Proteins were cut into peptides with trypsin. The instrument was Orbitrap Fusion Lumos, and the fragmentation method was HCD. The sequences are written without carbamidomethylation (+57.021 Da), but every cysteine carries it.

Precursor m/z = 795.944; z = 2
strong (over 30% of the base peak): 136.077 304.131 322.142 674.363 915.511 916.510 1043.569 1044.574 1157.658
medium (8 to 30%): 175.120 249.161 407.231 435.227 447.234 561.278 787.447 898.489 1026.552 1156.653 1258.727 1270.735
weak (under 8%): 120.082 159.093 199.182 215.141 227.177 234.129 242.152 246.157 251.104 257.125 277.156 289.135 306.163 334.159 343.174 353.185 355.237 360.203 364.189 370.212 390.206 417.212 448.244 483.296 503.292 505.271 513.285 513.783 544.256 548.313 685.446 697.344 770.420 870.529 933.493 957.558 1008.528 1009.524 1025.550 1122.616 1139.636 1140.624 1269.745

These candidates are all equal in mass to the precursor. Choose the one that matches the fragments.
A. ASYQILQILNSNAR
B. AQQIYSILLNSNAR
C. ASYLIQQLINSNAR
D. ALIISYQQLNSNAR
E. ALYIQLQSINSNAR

Answer: C
Ion types: b and y; matched: 10 for A, 7 for B, 14 for C, 6 for D and 6 for E.

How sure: secure
Annotated peaks: 136.077: immonium Y, 175.120: y1, 199.182: LI-CO internal, 227.177: LI internal, 242.152: IQ internal, 246.157: y2, 249.161: YL-CO internal, 251.104: SY internal, 257.125: QQ internal, 277.156: YL internal, 304.131: b3-H2O, 322.142: b3, 343.174: y3-NH3, 355.237: LIQ internal, 360.203: y3, 364.189: SYL internal, 370.212: IQQ internal, 407.231: a4, 417.212: b4-H2O, 435.227: b4, 447.234: y4, 483.296: LIQQ internal, 513.285: y9-H2O 2+, 544.256: y5-NH3, 548.313: b5, 561.278: y5, 674.363: y6, 770.420: y7-NH3, 787.447: y7, 898.489: y8-NH3, 915.511: y8, 1025.550: y9-H2O, 1043.569: y9, 1139.636: y10-NH3, 1156.653: y10, 1269.745: y11